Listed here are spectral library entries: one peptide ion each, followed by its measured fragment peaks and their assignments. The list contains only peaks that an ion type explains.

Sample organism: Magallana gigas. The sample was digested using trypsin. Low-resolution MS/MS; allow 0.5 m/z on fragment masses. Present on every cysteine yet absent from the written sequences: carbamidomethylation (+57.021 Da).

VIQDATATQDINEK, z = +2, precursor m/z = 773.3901
341.25   5 b3
390.22   26 y3
456.30   7 b4
503.29   7 y4
618.29   27 y5
619.38   5 y5 M+1
628.32   14 b6
658.55   42 y12-H2O²⁺
667.43   46 y12²⁺
681.32   17 b7-H2O
699.40   15 b7
729.31   6 y6-NH3
746.40   23 y6
747.37   5 y6 M+1
764.53   100 precursor-H2O²⁺
782.35   7 b8-H2O
800.45   10 b8
830.47   4 y7-NH3
847.41   56 y7
848.39   23 y7 M+1
910.38   5 b9-H2O
918.44   39 y8
919.41   13 y8 M+1
928.44   7 b9
1001.53   9 y9-H2O
1019.44   45 y9
1020.51   17 y9 M+1
1043.41   5 b10
1073.52   3 y10-NH3
1090.57   9 y10
1091.54   7 y10 M+1
1138.49   6 b11-H2O
1156.48   28 b11
1157.61   12 b11 M+1
1188.53   5 y11-NH3
1205.53   17 y11
1206.58   7 y11 M+1
1333.56   6 y12
1399.67   5 b13
1400.69   4 b13 M+1
Estimated confidence: firm, 99%